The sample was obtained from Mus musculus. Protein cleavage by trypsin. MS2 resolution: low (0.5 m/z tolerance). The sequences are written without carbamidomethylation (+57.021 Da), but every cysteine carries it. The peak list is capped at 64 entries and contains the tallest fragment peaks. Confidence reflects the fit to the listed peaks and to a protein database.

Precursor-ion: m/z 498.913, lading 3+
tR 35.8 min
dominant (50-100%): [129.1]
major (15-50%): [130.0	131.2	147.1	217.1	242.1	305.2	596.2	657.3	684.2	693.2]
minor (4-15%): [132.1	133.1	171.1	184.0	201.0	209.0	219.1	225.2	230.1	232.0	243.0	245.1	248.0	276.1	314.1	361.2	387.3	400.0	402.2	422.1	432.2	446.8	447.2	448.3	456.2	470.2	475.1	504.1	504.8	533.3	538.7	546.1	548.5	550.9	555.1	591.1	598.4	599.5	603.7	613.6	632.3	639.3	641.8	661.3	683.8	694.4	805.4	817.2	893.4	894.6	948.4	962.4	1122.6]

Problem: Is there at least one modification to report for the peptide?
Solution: No modification to report.

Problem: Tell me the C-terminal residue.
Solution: That is lysine (K).

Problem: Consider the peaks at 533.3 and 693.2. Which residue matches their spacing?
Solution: The peaks are 159.9 apart, matching cysteine (C) with carbamidomethylation with residue mass 160.0.

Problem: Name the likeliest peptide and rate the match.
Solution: KPFDDAKCVESAK
Confidence: 0.99
Other possibilities: none close

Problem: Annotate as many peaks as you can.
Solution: 129.1 y1-H2O, 684.2 y12++, 147.1 y1, 693.2 y6, 305.2 y3, 596.2 b10++, 446.8 y8++, 1122.6 y10, 201.0 y2-NH3, 504.1 y9++, 533.3 y5, 470.2 b4-H2O, 962.4 b8, 639.3 b11++, 209.0 b2-NH3

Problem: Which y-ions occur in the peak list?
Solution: y1, y3, y5, y6, y8, y9, y10 and y12.

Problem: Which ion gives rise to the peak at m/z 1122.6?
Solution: The ion observed at m/z 1122.6 is y10. It represents the last 10 residues (DDAKCVESAK), charge 1+.